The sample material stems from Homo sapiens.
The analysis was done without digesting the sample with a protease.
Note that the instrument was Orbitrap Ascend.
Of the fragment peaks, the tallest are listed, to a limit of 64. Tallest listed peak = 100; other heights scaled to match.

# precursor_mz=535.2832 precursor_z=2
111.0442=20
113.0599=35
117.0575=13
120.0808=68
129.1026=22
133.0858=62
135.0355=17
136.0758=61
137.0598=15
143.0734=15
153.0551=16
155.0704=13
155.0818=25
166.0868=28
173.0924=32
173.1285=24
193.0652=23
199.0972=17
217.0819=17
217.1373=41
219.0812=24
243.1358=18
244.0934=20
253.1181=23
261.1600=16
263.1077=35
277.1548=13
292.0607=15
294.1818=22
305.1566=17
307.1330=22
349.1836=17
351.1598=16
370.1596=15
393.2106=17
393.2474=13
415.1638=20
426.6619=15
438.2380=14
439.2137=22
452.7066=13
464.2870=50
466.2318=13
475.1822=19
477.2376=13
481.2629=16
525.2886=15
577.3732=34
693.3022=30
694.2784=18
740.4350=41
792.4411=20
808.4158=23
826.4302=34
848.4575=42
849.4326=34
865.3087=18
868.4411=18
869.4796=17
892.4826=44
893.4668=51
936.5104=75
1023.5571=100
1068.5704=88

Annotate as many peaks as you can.
294.1818 is y2 +FK; 393.2474 is y3 +V; 464.2870 is y4 +A; 577.3732 is y5 +L; 740.4350 is y6 +Y; 869.4796 is y7 +E; 129.1026 is y1-H2O; 277.1548 is y2-NH3; 475.1822 is b4-H2O; 173.0924 is a2; 477.2376 is AEYL internal; 120.0808 is Imm-F; 136.0758 is Imm-Y

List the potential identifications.
EAEYLAVFK - 0.99